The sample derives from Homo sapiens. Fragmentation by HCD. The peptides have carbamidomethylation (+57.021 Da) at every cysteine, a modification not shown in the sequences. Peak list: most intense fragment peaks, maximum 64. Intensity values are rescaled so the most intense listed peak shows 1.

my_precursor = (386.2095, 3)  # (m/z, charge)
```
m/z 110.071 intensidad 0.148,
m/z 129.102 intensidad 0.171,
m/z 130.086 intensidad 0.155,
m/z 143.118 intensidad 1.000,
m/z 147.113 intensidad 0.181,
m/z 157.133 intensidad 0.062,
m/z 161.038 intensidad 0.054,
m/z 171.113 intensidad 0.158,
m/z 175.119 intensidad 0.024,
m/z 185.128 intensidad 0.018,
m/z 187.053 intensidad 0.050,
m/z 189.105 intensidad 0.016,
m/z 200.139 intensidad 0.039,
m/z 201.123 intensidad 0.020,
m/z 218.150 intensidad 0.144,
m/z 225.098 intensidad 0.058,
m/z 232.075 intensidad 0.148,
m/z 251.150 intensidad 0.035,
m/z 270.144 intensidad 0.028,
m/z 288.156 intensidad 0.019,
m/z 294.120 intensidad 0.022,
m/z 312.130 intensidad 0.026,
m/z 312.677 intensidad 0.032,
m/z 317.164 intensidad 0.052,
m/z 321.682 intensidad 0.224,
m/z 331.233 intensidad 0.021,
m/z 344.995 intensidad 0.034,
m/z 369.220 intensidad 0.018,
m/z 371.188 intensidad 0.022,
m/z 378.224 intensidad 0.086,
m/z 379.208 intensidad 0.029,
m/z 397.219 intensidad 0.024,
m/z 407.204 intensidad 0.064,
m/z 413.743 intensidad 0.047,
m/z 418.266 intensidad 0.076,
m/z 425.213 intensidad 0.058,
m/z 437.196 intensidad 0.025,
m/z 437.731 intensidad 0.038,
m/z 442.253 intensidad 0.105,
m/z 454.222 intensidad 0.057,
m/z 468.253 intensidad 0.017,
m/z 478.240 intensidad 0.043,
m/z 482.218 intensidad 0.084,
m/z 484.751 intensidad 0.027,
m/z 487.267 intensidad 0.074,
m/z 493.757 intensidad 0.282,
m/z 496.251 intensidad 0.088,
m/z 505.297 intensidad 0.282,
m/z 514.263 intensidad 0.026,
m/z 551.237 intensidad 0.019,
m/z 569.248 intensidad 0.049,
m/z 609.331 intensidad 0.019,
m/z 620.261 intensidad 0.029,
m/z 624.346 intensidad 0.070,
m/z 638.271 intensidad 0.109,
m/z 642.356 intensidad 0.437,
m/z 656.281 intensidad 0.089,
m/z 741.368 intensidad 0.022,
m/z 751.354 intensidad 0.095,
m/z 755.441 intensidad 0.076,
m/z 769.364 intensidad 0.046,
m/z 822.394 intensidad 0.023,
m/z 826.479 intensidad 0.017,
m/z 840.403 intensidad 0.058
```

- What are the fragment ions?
  * 147.113 = y_1+
* 218.150 = y_2+
* 331.233 = y_3+
* 418.266 = y_4+
* 505.297 = y_5+
* 642.356 = y_6+
* 321.682 = y_6++
* 755.441 = y_7+
* 378.224 = y_7++
* 826.479 = y_8+
* 413.743 = y_8++
* 442.253 = y_9++
* 129.102 = y_1-H2O+
* 130.086 = y_1-NH3+
* 200.139 = y_2-H2O+
* 201.123 = y_2-NH3+
* 624.346 = y_6-H2O+
* 312.677 = y_6-H2O++
* 369.220 = y_7-H2O++
* 270.144 = int SSI-H2O
* 288.156 = int SSI
* 294.120 = int HSS-H2O
* 312.130 = int HSS
* 379.208 = int GAIH
* 425.213 = int IHSS
* 110.071 = Imm-H

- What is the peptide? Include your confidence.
  LCGAIHSSIAK - 0.99

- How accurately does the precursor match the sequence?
  Calculated m/z: 386.2096; error: -0.3 ppm.

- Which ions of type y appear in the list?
  y1, y2, y3, y4, y5, y6, y7, y8 and y9.

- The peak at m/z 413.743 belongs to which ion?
  The signal at m/z 413.743 corresponds to y_8++, namely the last 8 residues (AIHSSIAK), charge 2+.